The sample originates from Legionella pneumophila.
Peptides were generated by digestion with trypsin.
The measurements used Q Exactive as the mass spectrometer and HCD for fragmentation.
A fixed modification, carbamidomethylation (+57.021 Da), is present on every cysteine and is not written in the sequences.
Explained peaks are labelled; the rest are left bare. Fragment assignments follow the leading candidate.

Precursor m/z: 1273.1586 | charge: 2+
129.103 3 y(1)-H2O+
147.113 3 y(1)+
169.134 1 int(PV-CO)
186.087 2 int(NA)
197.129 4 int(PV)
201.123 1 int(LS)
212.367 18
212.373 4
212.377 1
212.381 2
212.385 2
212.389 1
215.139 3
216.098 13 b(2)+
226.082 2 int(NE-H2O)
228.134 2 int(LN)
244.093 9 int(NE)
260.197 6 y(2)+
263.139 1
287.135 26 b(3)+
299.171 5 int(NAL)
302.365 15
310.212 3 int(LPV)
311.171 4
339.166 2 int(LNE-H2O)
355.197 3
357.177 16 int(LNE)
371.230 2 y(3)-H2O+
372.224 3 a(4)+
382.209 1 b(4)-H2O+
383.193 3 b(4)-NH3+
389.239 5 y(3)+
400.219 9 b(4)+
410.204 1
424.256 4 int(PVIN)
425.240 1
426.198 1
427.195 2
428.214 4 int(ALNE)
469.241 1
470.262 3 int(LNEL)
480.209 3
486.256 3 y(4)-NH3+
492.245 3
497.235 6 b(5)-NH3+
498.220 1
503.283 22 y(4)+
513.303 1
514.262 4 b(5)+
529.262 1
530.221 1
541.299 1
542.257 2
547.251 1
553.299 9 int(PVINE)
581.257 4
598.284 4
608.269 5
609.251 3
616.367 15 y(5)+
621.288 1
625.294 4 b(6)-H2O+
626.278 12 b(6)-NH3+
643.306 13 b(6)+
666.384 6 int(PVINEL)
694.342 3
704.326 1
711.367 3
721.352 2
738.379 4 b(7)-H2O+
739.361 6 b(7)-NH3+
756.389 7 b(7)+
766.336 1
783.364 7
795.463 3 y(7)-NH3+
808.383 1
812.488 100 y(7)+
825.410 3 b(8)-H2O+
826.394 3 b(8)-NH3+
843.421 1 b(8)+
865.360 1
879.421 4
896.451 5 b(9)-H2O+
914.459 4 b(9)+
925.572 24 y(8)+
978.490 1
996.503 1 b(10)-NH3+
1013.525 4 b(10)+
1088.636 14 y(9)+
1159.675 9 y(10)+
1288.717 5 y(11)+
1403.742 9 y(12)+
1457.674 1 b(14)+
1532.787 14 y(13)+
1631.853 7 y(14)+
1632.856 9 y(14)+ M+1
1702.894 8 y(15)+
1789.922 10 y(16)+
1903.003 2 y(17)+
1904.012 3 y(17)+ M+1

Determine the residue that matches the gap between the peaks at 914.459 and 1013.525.
The spacing comes out at 99.066. That corresponds to valine (V), residue mass 99.068.

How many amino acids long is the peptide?
Residue count: 23.

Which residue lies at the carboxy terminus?
Lysine (K)

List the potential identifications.
TNALNELSAVEDEAYLPVINELK
Confidence: secure
Other possibilities: none found

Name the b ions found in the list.
b2, b3, b4, b5, b6, b7, b8, b9, b10 and b14.

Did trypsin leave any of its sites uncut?
None.

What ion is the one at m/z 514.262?
m/z 514.262 is identified as b(5)+, representing the first 5 residues (TNALN), charge 1+.

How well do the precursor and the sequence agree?
The error is +2.6 ppm relative to the theoretical m/z of 1273.1552.